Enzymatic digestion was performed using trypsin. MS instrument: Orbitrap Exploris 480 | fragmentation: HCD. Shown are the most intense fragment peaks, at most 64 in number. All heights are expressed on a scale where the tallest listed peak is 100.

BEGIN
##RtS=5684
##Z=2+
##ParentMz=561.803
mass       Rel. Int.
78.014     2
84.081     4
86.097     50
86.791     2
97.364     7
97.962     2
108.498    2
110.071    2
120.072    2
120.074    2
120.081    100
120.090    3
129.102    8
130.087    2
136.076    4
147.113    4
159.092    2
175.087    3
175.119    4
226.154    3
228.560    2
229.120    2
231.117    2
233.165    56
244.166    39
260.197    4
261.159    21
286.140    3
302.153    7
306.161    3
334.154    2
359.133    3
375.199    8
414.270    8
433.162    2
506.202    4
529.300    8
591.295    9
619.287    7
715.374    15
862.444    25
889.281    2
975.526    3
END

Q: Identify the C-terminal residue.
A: Lysine (K)

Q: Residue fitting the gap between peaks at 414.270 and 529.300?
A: They sit 115.030 apart, and that matches aspartate (D) (residue mass 115.027).

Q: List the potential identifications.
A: FLFWDGLPK
Probability correct: 0.99

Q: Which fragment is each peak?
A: 84.081 is K-NH3 immonium | 86.097 is L/I immonium | 120.081 is F immonium | 129.102 is y1-H2O | 130.087 is y1-NH3 | 147.113 is y1 | 159.092 is W immonium | 226.154 is y2-H2O | 233.165 is a2 | 244.166 is y2 | 261.159 is b2 | 286.140 is int. DGL | 306.161 is int. FW-CO | 334.154 is int. FW | 359.133 is int. WDG | 414.270 is y4 | 506.202 is int. FWDG | 529.300 is y5 | 715.374 is y6 | 862.444 is y7 | 975.526 is y8

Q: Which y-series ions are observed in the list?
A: y1, y2, y4, y5, y6, y7 and y8.

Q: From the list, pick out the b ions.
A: b2.

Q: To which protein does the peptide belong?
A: AMP-dependent synthetase and ligase (Pden_4820, A1BBI7), residues 499 to 507.

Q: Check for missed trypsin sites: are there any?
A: None were missed.